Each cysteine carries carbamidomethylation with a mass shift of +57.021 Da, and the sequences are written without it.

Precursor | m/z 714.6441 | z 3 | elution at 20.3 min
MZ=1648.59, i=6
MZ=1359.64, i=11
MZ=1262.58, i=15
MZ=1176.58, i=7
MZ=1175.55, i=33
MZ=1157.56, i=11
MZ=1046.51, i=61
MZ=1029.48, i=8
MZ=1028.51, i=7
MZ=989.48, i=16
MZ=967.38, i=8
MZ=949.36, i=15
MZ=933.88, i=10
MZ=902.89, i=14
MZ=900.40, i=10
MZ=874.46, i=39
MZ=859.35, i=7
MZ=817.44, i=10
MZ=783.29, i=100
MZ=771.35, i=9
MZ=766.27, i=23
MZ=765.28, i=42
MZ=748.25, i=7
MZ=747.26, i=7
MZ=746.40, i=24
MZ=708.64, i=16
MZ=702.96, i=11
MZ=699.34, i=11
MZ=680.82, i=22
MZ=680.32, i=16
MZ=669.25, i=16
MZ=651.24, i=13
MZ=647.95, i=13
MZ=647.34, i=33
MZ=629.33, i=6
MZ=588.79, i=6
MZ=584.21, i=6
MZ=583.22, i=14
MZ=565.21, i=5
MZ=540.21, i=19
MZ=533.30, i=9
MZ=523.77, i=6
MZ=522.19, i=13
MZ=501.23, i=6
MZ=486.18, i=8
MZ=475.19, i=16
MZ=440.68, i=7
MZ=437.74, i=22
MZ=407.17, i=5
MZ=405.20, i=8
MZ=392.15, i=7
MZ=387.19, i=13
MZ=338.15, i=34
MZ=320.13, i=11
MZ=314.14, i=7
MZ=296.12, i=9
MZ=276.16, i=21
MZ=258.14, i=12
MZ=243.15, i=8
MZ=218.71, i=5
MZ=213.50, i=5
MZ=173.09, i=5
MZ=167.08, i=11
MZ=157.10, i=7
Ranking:
#1 EAHSDENPSEGDGAVNKEEK: high
Modifications: none | Intensity explained: 78% | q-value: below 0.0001 | Protein match: Rho guanine nucleotide exchange factor 12 (ARHGEF12, Q9NZN5) | Location: 1386-1405 | Precursor neutral mass: 2140.910 Da
Peak labels: a2 = 173.09, int(NK) = 243.15, y2-H2O = 258.14, y2 = 276.16, b3-H2O = 320.13, b3 = 338.15, y3-H2O = 387.19, b7^2 = 392.15, y3 = 405.20, y8^2 = 437.74, b9-H2O^2 = 475.19, int(PSEGD) = 486.18, int(NKEE) = 501.23, b5-H2O = 522.19, y4 = 533.30, b5 = 540.21, y5-H2O = 629.33, y5 = 647.34, y18^3 = 647.95, b6-H2O = 651.24, b6 = 669.25, y13^2 = 680.32, y13^2+i = 680.82, precursor-H2O^3 = 708.64, y6 = 746.40, b7-H2O = 765.28, b7 = 783.29, y7 = 817.44, y8 = 874.46, y17^2 = 902.89, b9-H2O = 949.36, b9 = 967.38, y9 = 989.48, y10-H2O = 1028.51, y10-NH3 = 1029.48, y10 = 1046.51, y11 = 1175.55, y12 = 1262.58, y13 = 1359.64

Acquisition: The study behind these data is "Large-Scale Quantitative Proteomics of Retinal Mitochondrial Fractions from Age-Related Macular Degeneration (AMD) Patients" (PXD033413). This sample is of Homo sapiens origin. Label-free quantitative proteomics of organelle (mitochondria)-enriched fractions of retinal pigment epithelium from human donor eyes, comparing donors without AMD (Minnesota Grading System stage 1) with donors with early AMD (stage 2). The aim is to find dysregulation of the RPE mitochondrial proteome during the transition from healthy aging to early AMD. The sample: material: retinal pigment epithelium, organelle-enriched fraction; clinical group: early AMD (Minnesota Grading System stage 2). Protease for the digest: trypsin. The instrument was Orbitrap Fusion Lumos.